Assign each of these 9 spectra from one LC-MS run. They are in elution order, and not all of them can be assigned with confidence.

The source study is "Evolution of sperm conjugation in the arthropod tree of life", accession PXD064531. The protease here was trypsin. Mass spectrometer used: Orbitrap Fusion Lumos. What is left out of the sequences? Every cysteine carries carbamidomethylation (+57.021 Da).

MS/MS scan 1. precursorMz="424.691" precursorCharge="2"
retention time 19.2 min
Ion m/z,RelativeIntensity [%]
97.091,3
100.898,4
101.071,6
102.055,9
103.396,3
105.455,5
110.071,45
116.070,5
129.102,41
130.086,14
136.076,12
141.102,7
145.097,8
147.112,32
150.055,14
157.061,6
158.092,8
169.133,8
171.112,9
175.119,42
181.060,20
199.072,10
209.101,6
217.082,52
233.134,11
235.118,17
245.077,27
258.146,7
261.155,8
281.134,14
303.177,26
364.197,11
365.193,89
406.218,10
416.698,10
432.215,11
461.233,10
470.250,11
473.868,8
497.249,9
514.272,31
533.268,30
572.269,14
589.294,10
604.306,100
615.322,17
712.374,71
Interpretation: DEATEQR - 90%
Calculated monoisotopic mass: 847.3672 Da
Precursor neutral mass: 847.367 Da
Stretches of unproven order: D1-E2
Labelled peaks: Imm-Q (101.071) | Imm-E (102.055) | y1-NH3 (158.092) | y1 (175.119) | a2 (217.082) | b2 (245.077) | y2 (303.177) | y3 (432.215) | y4 (533.268) | y5 (604.306)

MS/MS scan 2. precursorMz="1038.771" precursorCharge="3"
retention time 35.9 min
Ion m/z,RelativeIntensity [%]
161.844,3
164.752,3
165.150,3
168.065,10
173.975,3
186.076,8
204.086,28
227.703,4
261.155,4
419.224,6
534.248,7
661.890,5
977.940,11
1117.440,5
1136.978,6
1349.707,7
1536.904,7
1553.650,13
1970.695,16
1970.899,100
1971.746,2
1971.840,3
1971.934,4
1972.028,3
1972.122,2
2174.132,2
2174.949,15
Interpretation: unidentified
Precursor neutral mass: 3113.291 Da

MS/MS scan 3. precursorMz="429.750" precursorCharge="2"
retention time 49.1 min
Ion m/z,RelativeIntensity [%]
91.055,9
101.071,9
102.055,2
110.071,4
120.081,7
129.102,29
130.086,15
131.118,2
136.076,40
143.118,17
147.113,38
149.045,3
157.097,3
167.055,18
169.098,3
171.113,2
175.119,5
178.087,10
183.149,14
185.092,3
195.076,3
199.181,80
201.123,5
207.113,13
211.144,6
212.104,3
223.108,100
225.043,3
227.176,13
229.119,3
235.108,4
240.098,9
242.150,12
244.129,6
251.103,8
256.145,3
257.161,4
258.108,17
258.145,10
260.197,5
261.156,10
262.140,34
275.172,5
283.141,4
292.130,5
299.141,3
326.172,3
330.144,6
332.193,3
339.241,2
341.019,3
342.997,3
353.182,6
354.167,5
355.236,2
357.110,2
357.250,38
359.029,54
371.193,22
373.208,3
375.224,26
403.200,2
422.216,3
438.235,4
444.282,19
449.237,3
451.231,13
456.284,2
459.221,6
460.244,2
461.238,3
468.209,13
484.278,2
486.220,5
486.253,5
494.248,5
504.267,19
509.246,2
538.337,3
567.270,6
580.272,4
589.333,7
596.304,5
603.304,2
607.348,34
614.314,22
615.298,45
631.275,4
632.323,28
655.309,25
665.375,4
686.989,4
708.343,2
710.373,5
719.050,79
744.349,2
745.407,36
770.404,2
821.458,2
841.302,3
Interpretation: LLQEIDK - 95%
Calculated monoisotopic mass: 857.4858 Da
Precursor neutral mass: 857.485 Da
Stretches of unproven order: none
Labelled peaks: Imm-Q (101.071) | Imm-E (102.055) | y1-H2O (129.102) | y1-NH3 (130.086) | y1 (147.113) | a2 (199.181) | b2 (227.176) | y2-H2O (244.129) | y2 (262.140) | internal LQE-H2O (353.182) | b3 (355.236) | internal LQE (371.193) | y6++ (373.208) | y3 (375.224) | a4 (456.284) | b4 (484.278) | internal QEID (486.220) | y4-H2O (486.253) | y4 (504.267) | y5-H2O (614.314) | y5-NH3 (615.298) | y5 (632.323) | y6 (745.407)

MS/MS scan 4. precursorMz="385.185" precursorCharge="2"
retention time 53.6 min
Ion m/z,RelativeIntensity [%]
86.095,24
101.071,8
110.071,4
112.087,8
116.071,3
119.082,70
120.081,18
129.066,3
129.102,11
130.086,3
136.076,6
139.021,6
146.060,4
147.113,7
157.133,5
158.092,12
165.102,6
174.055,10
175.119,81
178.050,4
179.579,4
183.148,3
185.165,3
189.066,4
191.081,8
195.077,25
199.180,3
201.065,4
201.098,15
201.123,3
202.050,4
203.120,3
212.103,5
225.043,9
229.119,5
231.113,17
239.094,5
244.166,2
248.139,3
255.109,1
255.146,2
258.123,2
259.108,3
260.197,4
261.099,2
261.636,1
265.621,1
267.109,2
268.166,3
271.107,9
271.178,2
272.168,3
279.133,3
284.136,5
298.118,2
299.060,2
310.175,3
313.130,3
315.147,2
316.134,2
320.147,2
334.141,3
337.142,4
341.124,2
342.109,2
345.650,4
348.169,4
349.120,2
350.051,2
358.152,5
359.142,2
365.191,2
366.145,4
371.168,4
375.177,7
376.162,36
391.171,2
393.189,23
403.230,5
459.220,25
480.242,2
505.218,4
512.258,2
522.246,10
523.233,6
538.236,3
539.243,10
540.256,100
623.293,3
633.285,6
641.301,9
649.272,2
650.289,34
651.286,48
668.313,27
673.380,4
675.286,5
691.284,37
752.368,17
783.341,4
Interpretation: unidentified
Precursor neutral mass: 768.355 Da

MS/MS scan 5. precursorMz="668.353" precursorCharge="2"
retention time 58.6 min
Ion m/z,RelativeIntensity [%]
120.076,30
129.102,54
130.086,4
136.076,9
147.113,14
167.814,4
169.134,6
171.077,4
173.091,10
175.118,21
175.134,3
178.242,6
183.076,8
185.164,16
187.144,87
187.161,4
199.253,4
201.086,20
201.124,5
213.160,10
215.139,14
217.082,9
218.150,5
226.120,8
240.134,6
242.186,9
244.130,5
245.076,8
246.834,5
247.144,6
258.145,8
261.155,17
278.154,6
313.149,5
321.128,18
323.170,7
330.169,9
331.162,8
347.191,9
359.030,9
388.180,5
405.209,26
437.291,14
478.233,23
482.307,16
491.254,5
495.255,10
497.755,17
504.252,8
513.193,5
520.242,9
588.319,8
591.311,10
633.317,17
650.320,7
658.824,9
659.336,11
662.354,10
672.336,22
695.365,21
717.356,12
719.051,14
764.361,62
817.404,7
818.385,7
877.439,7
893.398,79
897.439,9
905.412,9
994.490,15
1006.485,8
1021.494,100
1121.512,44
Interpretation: no reliable match
Precursor neutral mass: 1334.691 Da
Seems to contain ions of: TLDENTALMAEK, 2+, precursor 668.33. Ions: y1 (147.113) | b2 (215.139) | y3 (347.191) | y4 (478.233) | y6 (662.354) | y8 (877.439) | y9 (1006.485) | y10 (1121.512)

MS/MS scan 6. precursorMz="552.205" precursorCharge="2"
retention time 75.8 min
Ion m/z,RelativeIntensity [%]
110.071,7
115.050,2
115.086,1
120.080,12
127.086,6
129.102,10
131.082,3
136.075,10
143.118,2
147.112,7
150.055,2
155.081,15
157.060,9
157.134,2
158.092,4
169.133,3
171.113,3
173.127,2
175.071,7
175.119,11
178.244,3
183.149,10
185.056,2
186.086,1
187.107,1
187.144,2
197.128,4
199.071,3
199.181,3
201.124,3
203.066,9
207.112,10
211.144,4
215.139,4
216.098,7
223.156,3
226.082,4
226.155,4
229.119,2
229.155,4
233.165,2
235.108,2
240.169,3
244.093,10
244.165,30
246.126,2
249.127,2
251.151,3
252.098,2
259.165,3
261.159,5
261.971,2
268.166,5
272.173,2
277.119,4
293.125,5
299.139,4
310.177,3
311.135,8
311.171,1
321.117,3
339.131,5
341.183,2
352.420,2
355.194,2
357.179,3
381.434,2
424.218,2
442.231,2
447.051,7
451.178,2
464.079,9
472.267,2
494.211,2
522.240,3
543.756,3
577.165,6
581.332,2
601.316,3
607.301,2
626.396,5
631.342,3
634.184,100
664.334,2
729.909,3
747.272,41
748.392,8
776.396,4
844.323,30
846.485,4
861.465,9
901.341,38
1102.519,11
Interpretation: unknown
Precursor neutral mass: 1102.395 Da

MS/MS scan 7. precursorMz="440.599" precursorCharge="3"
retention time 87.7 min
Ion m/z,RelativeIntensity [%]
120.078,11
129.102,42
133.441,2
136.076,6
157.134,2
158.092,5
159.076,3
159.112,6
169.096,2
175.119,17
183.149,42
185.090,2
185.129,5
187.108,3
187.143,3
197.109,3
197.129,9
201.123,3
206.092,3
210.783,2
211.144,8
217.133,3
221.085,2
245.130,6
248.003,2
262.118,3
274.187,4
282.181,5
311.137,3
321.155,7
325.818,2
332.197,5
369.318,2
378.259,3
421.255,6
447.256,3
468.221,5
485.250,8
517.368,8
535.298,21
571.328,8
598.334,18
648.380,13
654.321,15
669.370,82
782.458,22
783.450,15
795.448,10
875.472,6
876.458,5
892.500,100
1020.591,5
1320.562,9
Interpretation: no confident match
Precursor neutral mass: 1318.775 Da

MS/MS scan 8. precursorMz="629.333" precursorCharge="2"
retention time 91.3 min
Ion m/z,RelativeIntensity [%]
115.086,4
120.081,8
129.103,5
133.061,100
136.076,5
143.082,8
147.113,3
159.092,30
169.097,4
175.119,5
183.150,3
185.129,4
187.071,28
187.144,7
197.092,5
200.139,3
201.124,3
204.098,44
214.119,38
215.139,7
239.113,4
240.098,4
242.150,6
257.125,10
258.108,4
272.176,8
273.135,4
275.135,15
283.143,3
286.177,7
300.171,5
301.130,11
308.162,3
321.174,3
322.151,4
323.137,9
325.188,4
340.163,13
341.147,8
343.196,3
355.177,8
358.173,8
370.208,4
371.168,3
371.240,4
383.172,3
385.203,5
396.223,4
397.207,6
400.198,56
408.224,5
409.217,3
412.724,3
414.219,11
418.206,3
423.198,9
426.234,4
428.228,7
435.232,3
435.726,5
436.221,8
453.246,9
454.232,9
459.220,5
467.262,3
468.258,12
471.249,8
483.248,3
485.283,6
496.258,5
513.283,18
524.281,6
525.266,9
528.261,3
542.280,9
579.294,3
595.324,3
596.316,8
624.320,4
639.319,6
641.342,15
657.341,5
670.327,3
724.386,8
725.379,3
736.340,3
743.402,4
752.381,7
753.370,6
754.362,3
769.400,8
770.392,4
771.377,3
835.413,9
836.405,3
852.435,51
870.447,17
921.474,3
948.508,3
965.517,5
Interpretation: no peptide assigned
Precursor neutral mass: 1256.651 Da

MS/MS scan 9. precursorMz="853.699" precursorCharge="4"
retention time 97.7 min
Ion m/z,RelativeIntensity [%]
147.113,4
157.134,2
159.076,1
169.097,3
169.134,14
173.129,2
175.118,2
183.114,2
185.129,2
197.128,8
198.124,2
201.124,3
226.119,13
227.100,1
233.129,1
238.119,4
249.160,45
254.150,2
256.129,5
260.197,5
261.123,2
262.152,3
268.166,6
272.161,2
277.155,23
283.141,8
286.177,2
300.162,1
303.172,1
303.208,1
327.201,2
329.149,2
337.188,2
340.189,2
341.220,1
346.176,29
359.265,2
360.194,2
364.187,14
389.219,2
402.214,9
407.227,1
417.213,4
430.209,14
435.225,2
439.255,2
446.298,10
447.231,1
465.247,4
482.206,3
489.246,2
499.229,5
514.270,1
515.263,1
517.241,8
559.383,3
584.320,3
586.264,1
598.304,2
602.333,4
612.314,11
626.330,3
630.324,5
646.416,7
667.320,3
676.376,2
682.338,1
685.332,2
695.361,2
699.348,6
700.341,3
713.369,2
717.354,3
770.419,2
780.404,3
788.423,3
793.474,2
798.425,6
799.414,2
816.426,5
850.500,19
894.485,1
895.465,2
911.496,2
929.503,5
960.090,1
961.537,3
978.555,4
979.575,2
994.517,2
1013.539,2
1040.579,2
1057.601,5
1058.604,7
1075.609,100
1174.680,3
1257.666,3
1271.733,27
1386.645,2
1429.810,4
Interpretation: no confident match
Precursor neutral mass: 3410.767 Da
Seems to contain ions of: YLSAPVPQGFSISVLK, 2+, precursor 853.48. Ions: y1 (147.113) | y2 (260.197) | b2 (277.155) | y3 (359.265) | b3 (364.187) | b4 (435.225) | y4 (446.298) | y5 (559.383) | y6 (646.416) | y8 (850.500) | y10 (1075.609) | y11 (1174.680) | y12 (1271.733) | y14 (1429.810)